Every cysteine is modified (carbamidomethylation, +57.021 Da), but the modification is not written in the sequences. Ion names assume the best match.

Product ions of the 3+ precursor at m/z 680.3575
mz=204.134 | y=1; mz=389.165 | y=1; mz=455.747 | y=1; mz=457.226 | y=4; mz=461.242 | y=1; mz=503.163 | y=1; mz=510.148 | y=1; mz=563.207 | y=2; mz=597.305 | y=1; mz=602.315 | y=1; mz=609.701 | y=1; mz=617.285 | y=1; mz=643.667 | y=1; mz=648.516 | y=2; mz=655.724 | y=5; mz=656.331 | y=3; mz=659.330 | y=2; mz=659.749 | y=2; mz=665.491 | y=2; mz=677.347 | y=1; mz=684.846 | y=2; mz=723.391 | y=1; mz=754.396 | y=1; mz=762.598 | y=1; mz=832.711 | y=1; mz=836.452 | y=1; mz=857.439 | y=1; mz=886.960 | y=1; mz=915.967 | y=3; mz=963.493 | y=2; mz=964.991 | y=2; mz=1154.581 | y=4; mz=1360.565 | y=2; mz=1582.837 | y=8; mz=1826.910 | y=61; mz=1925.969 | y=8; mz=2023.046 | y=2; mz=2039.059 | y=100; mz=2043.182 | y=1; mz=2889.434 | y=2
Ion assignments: 2039.059 is parent | 1826.910 is y14 | 1582.837 is y12 | 1925.969 is y15 | 457.226 is b4 | 1154.581 is y9 | 963.493 is y15²⁺ | 684.846 is y11²⁺ | 754.396 is b6-H2O
Likeliest peptide: LVDEK(+86.04)TILETSFHQHR, 0.40; something unlisted, 0.60
Observed mass: 2038.051 Da

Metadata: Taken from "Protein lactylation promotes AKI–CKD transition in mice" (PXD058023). Organism: Mus musculus. Sample details: material: kidney. Digestion enzyme: trypsin. Instrument = timsTOF Pro. Peaks come from MaxQuant's processed lists, in which most multiply charged fragments are given as 1+.